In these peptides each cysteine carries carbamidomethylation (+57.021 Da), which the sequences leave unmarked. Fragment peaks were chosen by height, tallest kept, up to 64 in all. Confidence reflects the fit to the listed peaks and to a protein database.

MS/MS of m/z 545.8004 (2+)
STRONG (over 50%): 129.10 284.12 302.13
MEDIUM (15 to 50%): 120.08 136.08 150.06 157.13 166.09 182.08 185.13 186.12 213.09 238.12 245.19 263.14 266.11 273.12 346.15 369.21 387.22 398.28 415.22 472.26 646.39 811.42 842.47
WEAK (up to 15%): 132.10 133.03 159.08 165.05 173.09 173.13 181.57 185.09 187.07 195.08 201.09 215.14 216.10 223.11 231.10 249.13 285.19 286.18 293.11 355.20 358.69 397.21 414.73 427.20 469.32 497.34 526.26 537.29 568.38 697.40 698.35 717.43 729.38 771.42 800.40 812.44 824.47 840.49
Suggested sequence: TGNTAVGKIVM - 90%
Elemental formula: C46H83N13O15S
Monoisotopic mass: 1089.5852 Da
Matched intensity: 13%
Bonds covered: 7 of 10
Protein: Aldehyde dehydrogenase family 3 member A2 (ALDH3A2, P51648)
Protein positions: 184-194
Measured neutral mass: 1089.586 Da
Cleavage: one end was not made by the enzyme
Order not shown by the fragments: T1-G2, V6-K8
Fragment assignments: 150.06 y1, 159.08 b2, 249.13 y2, 273.12 b3, 427.20 b5-H2O, 526.26 b6-H2O, 646.39 y6, 717.43 y7, 729.38 b8, 824.47 b9-H2O, 842.47 b9

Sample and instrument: organism=Homo sapiens. The sample was digested using chymotrypsin. Setup: Orbitrap Eclipse, HCD.